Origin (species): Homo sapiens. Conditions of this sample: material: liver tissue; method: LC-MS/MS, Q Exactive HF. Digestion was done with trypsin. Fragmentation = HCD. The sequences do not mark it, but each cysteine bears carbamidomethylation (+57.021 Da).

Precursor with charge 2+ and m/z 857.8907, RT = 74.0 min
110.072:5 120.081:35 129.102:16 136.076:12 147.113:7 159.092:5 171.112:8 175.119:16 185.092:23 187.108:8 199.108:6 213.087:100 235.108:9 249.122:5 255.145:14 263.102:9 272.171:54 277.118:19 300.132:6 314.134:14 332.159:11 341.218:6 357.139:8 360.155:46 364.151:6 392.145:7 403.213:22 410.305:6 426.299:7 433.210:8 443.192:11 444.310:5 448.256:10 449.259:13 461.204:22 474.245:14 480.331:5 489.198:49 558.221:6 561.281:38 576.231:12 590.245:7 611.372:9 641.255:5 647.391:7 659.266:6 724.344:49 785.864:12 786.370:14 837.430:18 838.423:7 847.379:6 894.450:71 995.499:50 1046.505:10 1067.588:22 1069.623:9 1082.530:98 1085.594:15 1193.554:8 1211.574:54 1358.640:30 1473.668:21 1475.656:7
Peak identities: imm. F = 120.081, imm. Y = 136.076, GL internal = 171.112, y(1) = 175.119, PD-CO internal = 185.092, PD internal = 213.087, DF-CO internal = 235.108, FE-CO internal = 249.122, y(2)-NH3 = 255.145, DF internal = 263.102, y(2) = 272.171, FE internal = 277.118, b(3) = 357.139, PDF internal = 360.155, FES internal = 364.151, DFE internal = 392.145, y(3) = 403.213, y(4) = 474.245, PDFE internal = 489.198, y(5) = 561.281, PDFES internal = 576.231, y(6) = 724.344, y(14)++ = 785.864, y(14)++ 13C = 786.370, y(7) = 837.430, y(8) = 894.450, y(9) = 995.499, y(10) = 1082.530, y(11)-H2O = 1193.554, y(11) = 1211.574, y(12) = 1358.640, y(13) = 1473.668
Suggested sequence: (carb)-TPDFESTGLYSAMPR (0.99)
PTMs: carbamylation on the N-terminus
Calculated monoisotopic mass: 1713.7668 Da
Mass error: +0.0 ppm
Share of listed intensity explained: 76%
Protein: Glycine amidinotransferase, mitochondrial (GATM, P50440)
Taxon: Homo sapiens
Neutral mass: 1713.767 Da
Residues whose order the peaks leave open: none